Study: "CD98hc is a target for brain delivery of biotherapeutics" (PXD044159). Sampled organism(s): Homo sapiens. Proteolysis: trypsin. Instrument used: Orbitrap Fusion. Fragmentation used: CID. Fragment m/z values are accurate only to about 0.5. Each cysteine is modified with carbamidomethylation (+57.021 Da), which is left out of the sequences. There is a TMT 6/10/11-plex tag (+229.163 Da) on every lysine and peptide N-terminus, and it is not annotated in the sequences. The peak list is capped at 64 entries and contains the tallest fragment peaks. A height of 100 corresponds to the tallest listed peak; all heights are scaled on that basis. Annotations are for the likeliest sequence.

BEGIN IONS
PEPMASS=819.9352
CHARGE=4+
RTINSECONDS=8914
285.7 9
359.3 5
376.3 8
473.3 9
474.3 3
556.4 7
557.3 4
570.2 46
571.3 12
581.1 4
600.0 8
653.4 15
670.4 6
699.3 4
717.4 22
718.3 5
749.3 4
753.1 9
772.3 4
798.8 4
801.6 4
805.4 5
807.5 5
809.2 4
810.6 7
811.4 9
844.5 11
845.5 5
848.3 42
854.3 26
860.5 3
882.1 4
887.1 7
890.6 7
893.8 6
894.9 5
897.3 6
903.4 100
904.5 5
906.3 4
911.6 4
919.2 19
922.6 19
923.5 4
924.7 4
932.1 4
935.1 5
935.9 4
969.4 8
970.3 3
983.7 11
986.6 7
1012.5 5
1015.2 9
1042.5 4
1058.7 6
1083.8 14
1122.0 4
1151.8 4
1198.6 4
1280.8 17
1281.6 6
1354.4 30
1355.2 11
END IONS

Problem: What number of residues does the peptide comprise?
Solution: Residue count: 26.

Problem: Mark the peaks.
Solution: 570.2 y3+, 1354.4 b23++, 717.4 y4+, 922.6 b15++, 919.2 y15++, 1280.8 b22++, 653.4 y10++, 1083.8 b18++, 571.3 y3+ iso1, 844.5 b5+, 983.7 y16++, 753.1 y12++, 285.7 y3++, 473.3 y2+, 1015.2 b17++, 376.3 y1+, 986.6 b16++, 890.6 y14++, 556.4 y8++, 1012.5 b7+, 845.5 b5+ iso1, 718.3 y4+ iso1, 1198.6 b9+

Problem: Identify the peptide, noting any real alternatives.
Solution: LMQQNPAGELEGFQAQGHPPSLFPPK [0.99]

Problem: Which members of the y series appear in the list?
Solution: y1, y2, y3, y4, y8, y10, y12, y14, y15 and y16.